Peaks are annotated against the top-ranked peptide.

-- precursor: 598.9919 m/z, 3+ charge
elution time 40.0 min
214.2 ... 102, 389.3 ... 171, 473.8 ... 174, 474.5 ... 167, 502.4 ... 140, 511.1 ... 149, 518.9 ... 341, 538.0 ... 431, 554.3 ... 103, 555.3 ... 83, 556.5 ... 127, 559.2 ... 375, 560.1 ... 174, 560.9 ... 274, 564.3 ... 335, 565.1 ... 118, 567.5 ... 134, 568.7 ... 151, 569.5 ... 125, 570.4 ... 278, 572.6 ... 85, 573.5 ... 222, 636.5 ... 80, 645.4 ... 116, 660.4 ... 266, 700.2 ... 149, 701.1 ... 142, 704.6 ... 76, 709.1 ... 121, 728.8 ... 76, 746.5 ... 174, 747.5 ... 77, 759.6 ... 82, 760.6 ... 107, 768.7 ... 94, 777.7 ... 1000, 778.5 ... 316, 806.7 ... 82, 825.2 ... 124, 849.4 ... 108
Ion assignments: y3 +IEK 389.3; y5 +KQ 645.4; y6 +T 746.5; y8++ +SL 473.8; y12++ 709.1; y13++ +H 777.7; y13+++ 518.9; y14+++ +L 556.5; b7 849.4; b13++ 760.6; a2 214.2; b14++ or y14-H2O++ 825.2; y6 M+1 747.5
Sequence: (+57.02)-ALHQQVDSLTKQIEK
Estimated probability: 50%
Lower-ranked matches: ALH(+57.02)QQVDSLTKQIEK (confidence 15%)

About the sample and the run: In terms of species, the sample is from Pseudomonas putida KT2440. Conditions of this sample: strain: KT2440; material: soluble cell lysate, Ni-Sepharose eluate; treatment: His6-PhaF bait pull-down; medium: M63 nitrogen-limited minimal medium with 15 mM sodium octanoate; time: 24 hours; extract: Ni-Sepharose affinity elution. Protease for the digest: trypsin. Mass spectrometer: LTQ Orbitrap Velos. Fragmentation method: CID. Expect fragment mass errors of up to 0.5 m/z.